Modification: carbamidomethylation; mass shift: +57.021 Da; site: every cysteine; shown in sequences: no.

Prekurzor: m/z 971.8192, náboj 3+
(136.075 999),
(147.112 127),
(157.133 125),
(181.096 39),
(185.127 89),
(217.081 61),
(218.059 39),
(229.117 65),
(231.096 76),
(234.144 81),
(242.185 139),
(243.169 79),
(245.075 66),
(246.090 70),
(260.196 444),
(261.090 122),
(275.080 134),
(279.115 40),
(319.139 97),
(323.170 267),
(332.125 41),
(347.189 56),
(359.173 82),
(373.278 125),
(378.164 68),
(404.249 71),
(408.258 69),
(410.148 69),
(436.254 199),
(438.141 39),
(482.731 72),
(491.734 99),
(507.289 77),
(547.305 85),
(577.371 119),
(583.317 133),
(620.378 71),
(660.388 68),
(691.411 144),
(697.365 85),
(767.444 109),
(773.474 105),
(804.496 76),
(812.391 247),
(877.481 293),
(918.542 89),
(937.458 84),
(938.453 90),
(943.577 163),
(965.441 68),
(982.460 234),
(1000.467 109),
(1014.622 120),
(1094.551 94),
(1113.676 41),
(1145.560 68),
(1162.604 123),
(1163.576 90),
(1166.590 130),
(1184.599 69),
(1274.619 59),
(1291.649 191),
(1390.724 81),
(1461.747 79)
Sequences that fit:
* GVDDCWILSNPPETSEVAGILISLAEK (confidence 90%)
Molecular formula: C128H205N31O44S; Error: -4.1 ppm; Share of listed intensity explained: 14%; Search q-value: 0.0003; Protein match: Uncharacterized protein (TRIADDRAFT_52738, B3RK71)
Interpreted peaks:
147.112	y1+
347.189	y3+
547.305	y5+
660.388	y6+
773.474	y7+
943.577	y9+
1014.622	y10+
1113.676	y11+
877.481	y17++

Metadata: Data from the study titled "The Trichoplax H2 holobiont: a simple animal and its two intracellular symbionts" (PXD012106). Material from Trichoplax sp. H2 was analysed. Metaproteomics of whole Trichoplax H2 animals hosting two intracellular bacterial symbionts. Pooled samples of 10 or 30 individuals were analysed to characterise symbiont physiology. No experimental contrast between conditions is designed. Sample details: material: whole animals. The digest was prepared with trypsin. Acquired on Q Exactive with HCD.